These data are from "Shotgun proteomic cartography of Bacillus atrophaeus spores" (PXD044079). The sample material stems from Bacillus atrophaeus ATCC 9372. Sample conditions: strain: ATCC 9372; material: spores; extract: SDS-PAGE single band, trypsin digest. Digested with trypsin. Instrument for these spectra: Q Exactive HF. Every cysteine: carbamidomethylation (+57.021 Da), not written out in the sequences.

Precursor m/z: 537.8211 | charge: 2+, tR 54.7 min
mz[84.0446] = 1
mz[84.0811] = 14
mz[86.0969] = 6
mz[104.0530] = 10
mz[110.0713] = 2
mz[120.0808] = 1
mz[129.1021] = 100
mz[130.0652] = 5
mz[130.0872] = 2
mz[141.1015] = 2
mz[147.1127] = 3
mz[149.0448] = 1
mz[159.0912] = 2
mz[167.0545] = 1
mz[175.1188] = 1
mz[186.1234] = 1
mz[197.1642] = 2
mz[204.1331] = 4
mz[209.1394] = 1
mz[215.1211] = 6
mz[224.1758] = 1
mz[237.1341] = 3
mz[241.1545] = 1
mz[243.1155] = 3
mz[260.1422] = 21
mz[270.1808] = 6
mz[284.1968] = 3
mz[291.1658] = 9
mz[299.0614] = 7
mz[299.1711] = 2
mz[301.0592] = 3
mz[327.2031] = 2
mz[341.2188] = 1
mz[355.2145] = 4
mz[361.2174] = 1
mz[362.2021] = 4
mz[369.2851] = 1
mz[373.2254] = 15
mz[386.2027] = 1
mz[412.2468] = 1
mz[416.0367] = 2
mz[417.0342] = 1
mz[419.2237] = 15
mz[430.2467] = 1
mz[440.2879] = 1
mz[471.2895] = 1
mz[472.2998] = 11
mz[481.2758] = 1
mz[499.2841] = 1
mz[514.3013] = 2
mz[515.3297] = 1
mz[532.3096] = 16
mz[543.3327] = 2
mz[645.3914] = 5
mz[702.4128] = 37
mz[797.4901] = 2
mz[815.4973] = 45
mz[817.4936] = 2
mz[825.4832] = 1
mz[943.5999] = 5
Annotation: Imm-K-NH3 = 84.08, Imm-L/I = 86.10, Imm-M = 104.05, y1-H2O+ = 129.10, y1-NH3+ = 130.09, y1+ = 147.11, y2-H2O+ = 186.12, y2+ = 204.13, b2-NH3+ = 243.12, b2+ = 260.14, int IGI = 284.20, y3+ = 291.17, int GIIG = 341.22, b3-H2O+ = 355.21, y4+ = 362.20, b3+ = 373.23, y5+ = 419.22, b4+ = 430.25, y10++ = 472.30, y6-H2O+ = 514.30, y6+ = 532.31, b5+ = 543.33, y7+ = 645.39, y8+ = 702.41, y9-H2O+ = 797.49, y9+ = 815.50, y10+ = 943.60
ID: MKIGIIGASGK - near certain, 99%
Formula: C47H87N13O13S; Theoretical neutral mass: 1073.6267 Da; Matched intensity: 83%; Bonds covered: 10 of 10; Species: Bacillus atrophaeus; Neutral mass: 1073.628 Da; Residues whose order the peaks leave open: none